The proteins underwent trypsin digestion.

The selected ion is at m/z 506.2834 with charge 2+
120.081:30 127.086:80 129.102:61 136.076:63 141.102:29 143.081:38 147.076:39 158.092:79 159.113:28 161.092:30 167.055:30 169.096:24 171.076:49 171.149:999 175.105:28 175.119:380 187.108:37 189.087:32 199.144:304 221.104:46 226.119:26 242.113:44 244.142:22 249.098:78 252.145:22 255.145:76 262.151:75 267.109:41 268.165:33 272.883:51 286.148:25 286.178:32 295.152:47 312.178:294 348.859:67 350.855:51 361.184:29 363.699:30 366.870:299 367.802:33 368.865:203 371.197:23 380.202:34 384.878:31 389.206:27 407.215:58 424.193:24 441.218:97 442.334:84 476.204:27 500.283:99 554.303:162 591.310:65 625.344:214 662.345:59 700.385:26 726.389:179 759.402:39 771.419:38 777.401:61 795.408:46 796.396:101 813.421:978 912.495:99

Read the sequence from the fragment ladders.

Precursor m/z 506.2834, charge 2+, neutral mass 1010.552 Da.

y-ion series, C-terminus onward, starting at 19.018 (water plus a proton):
y1 175.119: +156.101 = R
y2 312.178: +137.059 = H
y3 441.218: +129.040 = E
y4 554.303: +113.085 = L/I
y5 625.344: +71.041 = A
y6 726.389: +101.045 = T
y7 813.421: +87.032 = S
y8 912.495: +99.074 = V
Last y -> MH+ (whole peptide): 99.06 = V

b-ion series, N-terminus onward, starting at 1.007 (a proton):
b2 199.144: +198.137 = a gap consistent with V + V
b3 286.178: +87.034 = S
b 700.385: +414.207 = a gap of unknown composition
Taking water and the last b ion from MH+ leaves 293.16 = possibly H + R

Result: VVSTALEHR, 1010.551 Da (calculated). The ladders do not distinguish L from I.

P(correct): 0.99
Peak annotations:
y1-17 158.09
int. VS-28 159.11
int. ST-28 161.09
int. VS-18 169.10
int. ST-18 171.08
a2 171.15
y1 175.12
int. VS 187.11
int. ST 189.09
b2 199.14
int. EH-18 249.10
int. EH 267.11
b3-18 268.17
b3 286.18
y2-17 295.15
y2 312.18
y6^2+ 363.70
y7^2+ 407.22
y3-17 424.19
y3 441.22
y4 554.30
y5 625.34
b7 700.39
y6 726.39
y7-18 795.41
y7-17 796.40
y7 813.42
y8 912.50